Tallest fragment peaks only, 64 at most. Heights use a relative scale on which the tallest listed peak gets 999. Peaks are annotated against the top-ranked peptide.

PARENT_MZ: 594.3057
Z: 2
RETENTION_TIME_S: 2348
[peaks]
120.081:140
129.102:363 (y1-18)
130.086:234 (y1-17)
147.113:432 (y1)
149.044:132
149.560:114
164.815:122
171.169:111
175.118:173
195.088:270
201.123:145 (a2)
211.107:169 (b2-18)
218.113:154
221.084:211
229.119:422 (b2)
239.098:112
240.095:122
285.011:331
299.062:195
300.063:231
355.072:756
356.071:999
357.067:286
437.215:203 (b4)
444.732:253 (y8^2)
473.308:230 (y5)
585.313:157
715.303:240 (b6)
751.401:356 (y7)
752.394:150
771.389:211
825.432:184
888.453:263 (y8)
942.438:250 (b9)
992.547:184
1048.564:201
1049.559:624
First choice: (fo)-SLAHYDIGGVK
Estimated confidence: favoured, 70%
Other possibilities: S(fo)LAHYDIGGVK (outside chance, 20%)
Protein's organism: Legionella pneumophila

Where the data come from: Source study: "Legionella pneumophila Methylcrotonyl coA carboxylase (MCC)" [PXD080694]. The study's record names Legionella pneumophila subsp. pneumophila and Legionella pneumophila subsp. pneumophila str. Philadelphia 1. The sample: strain: Philadelphia 1 (ATCC 33152); extract: StrepXT affinity purification, SDS-PAGE gel band. Enzyme used for proteolysis: trypsin. The data come from Orbitrap Exploris 240.